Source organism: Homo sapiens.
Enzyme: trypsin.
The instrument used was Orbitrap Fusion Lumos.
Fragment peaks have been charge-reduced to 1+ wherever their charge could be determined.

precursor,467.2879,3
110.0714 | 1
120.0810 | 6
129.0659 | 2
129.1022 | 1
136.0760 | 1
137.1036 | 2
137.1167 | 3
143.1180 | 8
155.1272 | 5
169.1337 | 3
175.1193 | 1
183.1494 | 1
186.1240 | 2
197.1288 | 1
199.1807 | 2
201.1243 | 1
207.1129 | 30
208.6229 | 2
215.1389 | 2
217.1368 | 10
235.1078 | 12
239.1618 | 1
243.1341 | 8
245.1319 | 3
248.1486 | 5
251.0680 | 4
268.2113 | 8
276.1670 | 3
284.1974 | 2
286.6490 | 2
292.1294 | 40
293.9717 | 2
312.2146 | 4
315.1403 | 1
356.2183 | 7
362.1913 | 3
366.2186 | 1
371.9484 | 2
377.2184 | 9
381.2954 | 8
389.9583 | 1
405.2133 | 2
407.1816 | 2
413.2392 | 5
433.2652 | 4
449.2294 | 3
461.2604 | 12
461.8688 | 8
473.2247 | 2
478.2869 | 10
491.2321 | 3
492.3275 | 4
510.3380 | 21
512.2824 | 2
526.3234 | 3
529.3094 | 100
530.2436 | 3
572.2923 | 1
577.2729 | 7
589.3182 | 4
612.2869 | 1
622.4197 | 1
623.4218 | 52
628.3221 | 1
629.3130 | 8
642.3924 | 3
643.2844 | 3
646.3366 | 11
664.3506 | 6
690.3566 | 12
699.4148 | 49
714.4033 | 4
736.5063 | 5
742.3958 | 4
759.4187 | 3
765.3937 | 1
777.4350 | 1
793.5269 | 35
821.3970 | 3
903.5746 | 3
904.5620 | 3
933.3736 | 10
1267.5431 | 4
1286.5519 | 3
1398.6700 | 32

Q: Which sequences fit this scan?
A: EK(+8.01)NVQGIIEILK(+8.01), 0.99

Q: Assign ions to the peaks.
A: 623.4218 = y5, 793.5269 = y7, 510.3380 = y4, 461.2604 = b4-18, 646.3366 = b6-18, 478.2869 = internal-K(+8.01)NVQ, 381.2954 = y3, 268.2113 = y2, 356.2183 = internal-IIE, 664.3506 = b6, 248.1486 = b2-18, 413.2392 = internal-GIIE, 736.5063 = y6, 155.1272 = y1, 589.3182 = b5-18, 492.3275 = y4-18, 312.2146 = y5^2+, 362.1913 = b3-18, 759.4187 = b7-18, 137.1167 = y1-18, 904.5620 = y8-17, 903.5746 = y8-18, 284.1974 = internal-GII, 777.4350 = b7

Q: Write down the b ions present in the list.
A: b6 and b7.

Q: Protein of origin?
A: Leucine-rich PPR motif-containing protein, mitochondrial (LRPPRC, P42704), residues 452 to 463.

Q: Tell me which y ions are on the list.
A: y1, y2, y3, y4, y5, y6 and y7.

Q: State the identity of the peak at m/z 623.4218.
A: The m/z 623.4218 peak is y5, meaning the last 5 residues (IEILK), charge 1+.